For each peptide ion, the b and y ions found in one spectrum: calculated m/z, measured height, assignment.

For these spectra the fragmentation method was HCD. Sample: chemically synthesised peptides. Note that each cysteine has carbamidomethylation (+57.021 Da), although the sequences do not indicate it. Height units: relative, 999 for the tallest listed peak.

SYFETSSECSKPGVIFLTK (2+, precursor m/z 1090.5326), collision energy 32
147.113   194 = y1
248.160   634 = y2
251.103   807 = b2
361.245   334 = y3
398.171   431 = b3
508.313   504 = y4
527.214   202 = b4
621.397   243 = y5
625.352   27 = y11^2
628.261   114 = b5
689.874   23 = y12^2
715.293   50 = b6
720.465   26 = y6
733.390   56 = y13^2
776.906   98 = y14^2
777.487   25 = y7
780.338   61 = b14^2
802.325   15 = b7
827.429   166 = y15^2
836.880   8 = b15^2
874.540   999 = y8
891.951   106 = y16^2
931.368   39 = b8
965.485   151 = y17^2
1002.635   127 = y9
1047.017   11 = y18^2
1089.667   145 = y10
1178.431   20 = b10
1249.697   213 = y11
1306.526   28 = b11
1378.740   113 = y12
1403.578   8 = b12
1465.772   172 = y13
1552.804   185 = y14
1559.668   27 = b14
1653.852   137 = y15
1672.752   44 = b15
1782.894   51 = y16
1819.821   17 = b16
1929.963   14 = y17
1932.905   15 = b17

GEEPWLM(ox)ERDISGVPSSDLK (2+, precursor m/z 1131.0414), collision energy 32
147.113   155 = y1
187.071   84 = b2
260.197   396 = y2
375.224   84 = y3
462.256   101 = y4
549.288   63 = y5
646.341   999 = y6
712.330   29 = b6
802.430   63 = y8
889.463   45 = y9
973.488   122 = y17^2
1002.547   61 = y10
1117.573   36 = y11
1259.536   27 = b10
1402.717   49 = y13
1516.674   64 = b13
1615.742   217 = b14

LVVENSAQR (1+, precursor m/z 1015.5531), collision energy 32
175.119   745 = y1
213.160   267 = b2
303.178   75 = y2
312.228   186 = b3
374.215   179 = y3
461.247   180 = y4
555.314   86 = b5
575.290   999 = y5
642.346   128 = b6
841.441   82 = b8

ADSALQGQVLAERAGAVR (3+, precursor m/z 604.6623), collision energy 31
175.119   73 = y1
187.071   112 = b2
274.103   133 = b3
315.196   19 = y6^2
345.140   109 = b4
379.717   13 = y7^2
415.236   55 = y8^2
458.225   62 = b5
471.778   57 = y9^2
473.283   6 = y5
521.312   46 = y10^2
585.341   87 = y11^2
586.283   20 = b6
613.852   967 = y12^2
677.881   999 = y13^2
734.423   565 = y14^2
769.942   158 = y15^2
813.458   204 = y16^2
870.971   32 = y17^2

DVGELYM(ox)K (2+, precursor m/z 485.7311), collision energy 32
147.113   126 = y1
215.103   297 = b2
272.124   86 = b3
294.148   330 = y2
401.167   29 = b4
428.218   9 = y7^2
457.212   253 = y3
570.296   257 = y4
699.338   75 = y5
756.360   999 = y6
855.428   37 = y7

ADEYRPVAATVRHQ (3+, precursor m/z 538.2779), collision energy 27
147.076   225 = y1
187.071   375 = b2
220.622   7 = y3^2
270.156   38 = y4^2
284.135   71 = y2
316.114   93 = b3
318.143   40 = b5^2
320.680   202 = y5^2
356.198   195 = y6^2
366.669   99 = b6^2
391.717   125 = y7^2
416.203   91 = b7^2
440.236   135 = y3
451.722   165 = b8^2
479.177   14 = b4
487.241   86 = b9^2
489.778   73 = y9^2
537.764   44 = b10^2
539.305   307 = y4
567.828   122 = y10^2
635.278   112 = b5
640.353   488 = y5
649.360   545 = y11^2
665.349   164 = b12^2
711.390   297 = y6
713.881   999 = y12^2
733.879   447 = b13^2
771.395   753 = y13^2
782.427   190 = y7
831.400   166 = b7
881.495   18 = y8
902.437   257 = b8
973.474   123 = b9
978.548   37 = y9
1074.521   32 = b10

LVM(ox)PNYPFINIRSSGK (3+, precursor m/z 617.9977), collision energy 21
213.160   105 = b2
360.195   270 = b3
381.217   4 = y7^2
559.819   29 = y10^2
641.351   21 = y11^2
698.373   22 = y12^2
734.354   11 = b6
746.899   999 = y13^2
761.426   8 = y7
820.417   380 = y14^2
869.951   10 = y15^2
1118.632   15 = y10

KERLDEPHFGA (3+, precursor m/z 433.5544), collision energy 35
147.076   999 = y2
258.145   95 = b2
264.169   45 = b4^2
294.145   641 = y3
321.682   220 = b5^2
386.203   159 = b6^2
431.204   386 = y4
434.730   360 = b7^2
503.259   852 = b8^2
521.259   73 = y9^2
527.330   156 = b4
528.257   400 = y5
585.781   300 = y10^2
642.357   369 = b5
771.400   351 = b6
868.452   130 = b7

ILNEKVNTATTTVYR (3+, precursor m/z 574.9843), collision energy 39
175.119   524 = y1
227.175   334 = b2
338.182   247 = y2
437.251   271 = y3
470.261   44 = b4
538.298   488 = y4
627.346   57 = y11^2
639.346   566 = y5
740.394   999 = y6
811.431   426 = y7
912.479   318 = y8
1026.521   790 = y9
1125.590   636 = y10
1253.685   63 = y11

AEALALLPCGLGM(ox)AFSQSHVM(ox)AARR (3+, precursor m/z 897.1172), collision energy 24
175.119   13 = y1
201.087   43 = b2
272.124   97 = b3
385.208   59 = b4
456.245   112 = b5
569.329   288 = b6
682.413   183 = b7
688.846   8 = y12^2
762.364   10 = y13^2
790.875   20 = y14^2
847.417   16 = y15^2
875.927   18 = y16^2
955.943   15 = y17^2
1004.469   999 = y18^2
1061.011   246 = y19^2
1117.553   172 = y20^2
1153.072   136 = y21^2
1209.614   14 = y22^2
1245.132   14 = y23^2

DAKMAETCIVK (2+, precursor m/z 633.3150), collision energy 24
147.113   163 = y1
187.071   26 = b2
246.181   121 = y2
315.166   215 = b3
359.265   28 = y3
446.207   396 = b4
454.186   21 = b8^2
510.728   30 = b9^2
517.244   143 = b5
519.296   43 = y4
540.283   923 = y9^2
560.262   16 = b10^2
575.802   873 = y10^2
620.344   180 = y5
646.286   86 = b6
747.334   28 = b7
749.386   253 = y6
820.423   811 = y7
907.365   60 = b8
951.464   999 = y8
1020.449   111 = b9
1079.559   48 = y9
1119.517   89 = b10

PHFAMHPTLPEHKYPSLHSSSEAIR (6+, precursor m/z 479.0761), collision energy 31
144.605   30 = y2^2
175.119   619 = y1
180.124   88 = y3^2
235.119   487 = b2
288.203   965 = y2
359.240   999 = y3
361.166   159 = b6^2
382.187   31 = b3
453.224   151 = b4
460.216   40 = b8^2
465.892   16 = b12^3
488.283   96 = y4
492.260   75 = y13^3
500.265   23 = y9^2
508.591   151 = b13^3
516.758   57 = b9^2
562.945   126 = b14^3
565.284   40 = b10^2
575.315   58 = y5
584.265   155 = b5
595.296   41 = b15^3
613.311   50 = y16^3
629.805   40 = b11^2
662.001   37 = b17^3
662.347   91 = y6
721.324   142 = b6